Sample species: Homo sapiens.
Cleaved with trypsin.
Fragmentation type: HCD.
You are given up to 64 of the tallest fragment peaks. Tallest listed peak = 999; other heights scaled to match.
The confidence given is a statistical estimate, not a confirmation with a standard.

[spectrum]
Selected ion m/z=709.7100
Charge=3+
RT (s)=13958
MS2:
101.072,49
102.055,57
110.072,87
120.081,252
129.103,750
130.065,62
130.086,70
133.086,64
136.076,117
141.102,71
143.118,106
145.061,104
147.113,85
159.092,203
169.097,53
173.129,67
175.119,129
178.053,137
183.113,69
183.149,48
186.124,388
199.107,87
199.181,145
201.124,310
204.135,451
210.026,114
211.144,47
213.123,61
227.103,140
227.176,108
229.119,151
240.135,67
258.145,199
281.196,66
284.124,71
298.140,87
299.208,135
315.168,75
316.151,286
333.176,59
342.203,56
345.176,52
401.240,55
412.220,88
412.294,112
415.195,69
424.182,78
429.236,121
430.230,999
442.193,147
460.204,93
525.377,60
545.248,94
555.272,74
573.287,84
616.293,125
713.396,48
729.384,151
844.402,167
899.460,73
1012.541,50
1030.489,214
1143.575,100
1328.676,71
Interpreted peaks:
m/z 102.06: immonium E
m/z 129.10: y1-H2O
m/z 130.09: y1-NH3
m/z 145.06: b2
m/z 147.11: y1
m/z 159.09: immonium W
m/z 173.13: internal LS-CO
m/z 183.11: internal LS-H2O
m/z 186.12: y2-H2O
m/z 199.11: internal PE-CO
m/z 199.18: internal II-CO
m/z 201.12: internal LS
m/z 204.14: y2
m/z 227.10: internal PE
m/z 227.18: internal II
m/z 229.12: internal DI
m/z 240.14: b3-H2O
m/z 258.15: b3
m/z 284.12: internal ADP
m/z 299.21: internal LGK
m/z 315.17: y3-H2O
m/z 316.15: y3-NH3
m/z 333.18: y3
m/z 342.20: internal DII
m/z 345.18: b4
m/z 412.22: y4-H2O
m/z 412.29: internal ILGK
m/z 415.20: internal IWD
m/z 429.24: internal LSDI
m/z 430.23: y4
m/z 442.19: b5-H2O
m/z 460.20: b5
m/z 545.25: y5
m/z 555.27: b6-H2O
m/z 573.29: b6
m/z 616.29: y6
m/z 729.38: y7
m/z 844.40: y8
m/z 1030.49: y9
m/z 1143.58: y10
m/z 1328.68: y12
Putative peptide: SGLSDIILGKIWDLADPEGK (prob. 90%)
Elemental formula: C96H155N23O31
Theoretical neutral mass: 2126.1259 Da
Precursor error: -8.3 ppm
Matched intensity: 78%
Bond coverage: 16 of 19
Species: Homo sapiens
Order taken from the database: S1-G2, G9-K10